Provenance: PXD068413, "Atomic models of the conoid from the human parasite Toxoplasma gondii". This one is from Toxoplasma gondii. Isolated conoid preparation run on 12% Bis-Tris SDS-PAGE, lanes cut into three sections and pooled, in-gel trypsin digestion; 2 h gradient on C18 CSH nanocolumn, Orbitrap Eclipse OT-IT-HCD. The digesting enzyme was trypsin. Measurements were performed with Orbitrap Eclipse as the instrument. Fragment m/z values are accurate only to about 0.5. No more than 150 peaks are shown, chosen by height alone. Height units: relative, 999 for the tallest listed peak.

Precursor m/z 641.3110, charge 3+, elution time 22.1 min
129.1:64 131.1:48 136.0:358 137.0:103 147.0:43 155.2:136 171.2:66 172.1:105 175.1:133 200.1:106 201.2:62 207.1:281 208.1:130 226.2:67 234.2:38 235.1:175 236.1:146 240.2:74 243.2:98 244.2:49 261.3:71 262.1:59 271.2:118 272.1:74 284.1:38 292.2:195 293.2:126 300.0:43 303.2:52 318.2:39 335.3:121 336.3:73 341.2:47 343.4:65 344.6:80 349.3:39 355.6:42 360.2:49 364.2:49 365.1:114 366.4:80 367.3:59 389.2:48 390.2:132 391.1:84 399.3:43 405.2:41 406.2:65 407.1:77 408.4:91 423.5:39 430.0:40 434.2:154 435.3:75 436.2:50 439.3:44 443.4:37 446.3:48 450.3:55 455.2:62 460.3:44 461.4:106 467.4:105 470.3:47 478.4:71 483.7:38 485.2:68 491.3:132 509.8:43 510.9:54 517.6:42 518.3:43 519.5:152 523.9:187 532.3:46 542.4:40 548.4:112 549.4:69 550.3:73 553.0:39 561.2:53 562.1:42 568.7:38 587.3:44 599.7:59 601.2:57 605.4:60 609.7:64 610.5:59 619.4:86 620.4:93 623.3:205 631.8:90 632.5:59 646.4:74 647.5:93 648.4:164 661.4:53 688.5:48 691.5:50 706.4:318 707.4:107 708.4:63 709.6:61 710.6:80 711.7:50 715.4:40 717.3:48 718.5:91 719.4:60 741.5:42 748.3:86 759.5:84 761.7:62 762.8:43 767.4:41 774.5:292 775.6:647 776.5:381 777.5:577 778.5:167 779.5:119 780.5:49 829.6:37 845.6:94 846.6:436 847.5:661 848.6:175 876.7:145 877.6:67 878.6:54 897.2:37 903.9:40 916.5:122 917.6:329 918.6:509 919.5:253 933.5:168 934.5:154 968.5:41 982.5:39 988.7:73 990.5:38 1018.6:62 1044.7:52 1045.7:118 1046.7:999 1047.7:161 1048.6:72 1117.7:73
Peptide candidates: {"M[Oxidation]KEATSDPGLVASAGTEGGK": "confident"}
Modified residues: oxidation on M1
Intensity explained: 22%
Backbone bonds with an ion: 7 of 19
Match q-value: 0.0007
Source protein: rRNA pseudouridine synthase (TGME49_214210, A0A125YRK1)
Residues: 1-20
Neutral mass: 1920.911 Da
Residues the ladder does not order: M1-G9, L10-V11, T16-E17, G18-K20
Matched peaks: 261.3 [y3] | 491.3 [y5] | 548.4 [y6] | 619.4 [y7] | 706.4 [y8] | 777.5 [y9] | 933.5 [b9] | 467.4 [b9++] | 243.2 [y3-H2O] | 647.5 [b6-NH3] | 916.5 [b9-NH3] | 390.2 [y4 or b7++] | 523.9 [y12++ or b10++] | 759.5 [y17++ or y9-H2O] | 876.7 [y10 or b8] | 1046.7 [y12 or b10] | 707.4 [y8 isotope] | 778.5 [y9 isotope]